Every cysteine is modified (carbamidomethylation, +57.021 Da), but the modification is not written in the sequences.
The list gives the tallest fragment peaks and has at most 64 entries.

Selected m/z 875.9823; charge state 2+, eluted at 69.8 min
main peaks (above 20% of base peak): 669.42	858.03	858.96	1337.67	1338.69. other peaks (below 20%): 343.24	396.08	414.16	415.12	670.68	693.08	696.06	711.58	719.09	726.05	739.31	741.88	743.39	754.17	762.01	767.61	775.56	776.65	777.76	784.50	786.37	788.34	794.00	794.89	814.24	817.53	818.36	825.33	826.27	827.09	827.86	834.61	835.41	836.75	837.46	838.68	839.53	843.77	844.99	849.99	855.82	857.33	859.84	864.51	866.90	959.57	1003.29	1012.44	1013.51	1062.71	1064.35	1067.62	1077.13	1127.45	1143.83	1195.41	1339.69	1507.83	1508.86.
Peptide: TAAGIPLDLDGDVVAVPK
Chance of being right: 0.99
Runners-up: none
Mods: none
Monoisotopic mass: 1749.9513 Da
Intensity explained: 44%
Cleavages seen: 6 of 17
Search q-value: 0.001
Precursor neutral mass: 1749.950 Da
Peak annotations: 343.24: y3, 784.50: y8, 1012.44: y10, 1127.45: y11, 1337.67: y13, 669.42: y13(2+), 726.05: y14(2+), 739.31: b8, 414.16: b5 or y4, 1507.83: y15 or b16, 866.90: prec-H2O(2+), 1338.69: y13 M+1

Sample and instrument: Proteins were subjected to digestion with trypsin. Fragmentation technique: CID. Fragment m/z values are accurate only to about 0.5.